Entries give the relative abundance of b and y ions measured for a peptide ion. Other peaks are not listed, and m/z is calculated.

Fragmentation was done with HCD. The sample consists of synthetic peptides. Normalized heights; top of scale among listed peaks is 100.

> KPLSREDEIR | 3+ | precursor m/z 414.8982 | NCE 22
> 557.796(100) y9(2+)
> 509.270(7) y8(2+)
> 478.246(3) b8(2+)
> 452.728(2) y7(2+)
> 417.246(2) y3
> 413.725(1) b7(2+)
> 288.203(5) y2

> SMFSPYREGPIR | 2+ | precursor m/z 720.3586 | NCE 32
> 1265.598(32) b11
> 1055.462(10) b9
> 998.440(36) b8
> 869.397(10) b7
> 611.322(7) y10(2+)
> 571.320(16) y5
> 537.788(12) y9(2+)
> 494.272(17) y8(2+)
> 453.180(12) b4
> 442.277(76) y4
> 385.256(4) y3
> 366.148(30) b3
> 288.203(6) y2
> 219.080(60) b2
> 175.119(100) y1

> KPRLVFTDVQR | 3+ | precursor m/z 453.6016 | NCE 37
> 977.541(13) y8
> 957.552(3) b8
> 864.457(8) y7
> 765.389(20) y6
> 741.477(4) b6
> 618.321(39) y5
> 615.851(100) y10(2+)
> 594.409(9) b5
> 567.325(5) y9(2+)
> 517.273(37) y4
> 495.340(5) b4
> 402.246(68) y3
> 382.256(3) b3
> 303.178(13) y2
> 297.708(3) b5(2+)
> 248.174(2) b4(2+)
> 175.119(35) y1